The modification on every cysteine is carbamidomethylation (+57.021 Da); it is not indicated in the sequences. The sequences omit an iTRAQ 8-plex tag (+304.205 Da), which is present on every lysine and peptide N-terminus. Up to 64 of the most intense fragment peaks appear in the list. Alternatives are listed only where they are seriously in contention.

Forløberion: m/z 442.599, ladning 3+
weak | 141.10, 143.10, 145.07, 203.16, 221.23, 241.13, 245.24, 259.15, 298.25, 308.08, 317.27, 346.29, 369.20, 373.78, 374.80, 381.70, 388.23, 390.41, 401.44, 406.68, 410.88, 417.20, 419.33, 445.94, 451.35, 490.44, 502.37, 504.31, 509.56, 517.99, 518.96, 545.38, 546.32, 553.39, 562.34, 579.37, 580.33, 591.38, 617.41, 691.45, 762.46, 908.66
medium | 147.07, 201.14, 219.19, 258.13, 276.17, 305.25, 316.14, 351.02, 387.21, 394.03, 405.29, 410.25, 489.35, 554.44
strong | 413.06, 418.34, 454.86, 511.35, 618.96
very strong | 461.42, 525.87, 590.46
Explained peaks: 147.07 = y2 +GA, 276.17 = y3 +E, 405.29 = y4 +E, 454.86 = y6++ +AK, 418.34 = b1 +I, 489.35 = b2 +A, 525.87 = b4++ +KE, 590.46 = b5++ +E, 618.96 = b6++ +G, 258.13 = y3-H2O, 387.21 = y4-H2O, 390.41 = a1, 461.42 = a2, 490.44 = b2 isotope
Peptide call: IAKEEGA 0.99
Chemical formula: C44[13C]14H100N14[15N]2O18
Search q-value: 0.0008
From protein: Large ribosomal subunit protein uL3 (Rpl3, P21531)
Protein positions: 397-403
Neutral mass: 1324.775 Da
Residues the ladder does not order: none

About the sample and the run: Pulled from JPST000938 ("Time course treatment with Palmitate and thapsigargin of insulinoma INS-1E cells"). The sample was prepared from Rattus rattus. Recorded for this sample: material: INS-1E insulinoma cells; strain: INS-1E. The proteins underwent trypsin digestion. Instrument and fragmentation method: LTQ Orbitrap Velos, CID. MS2 resolution: low (0.5 m/z tolerance).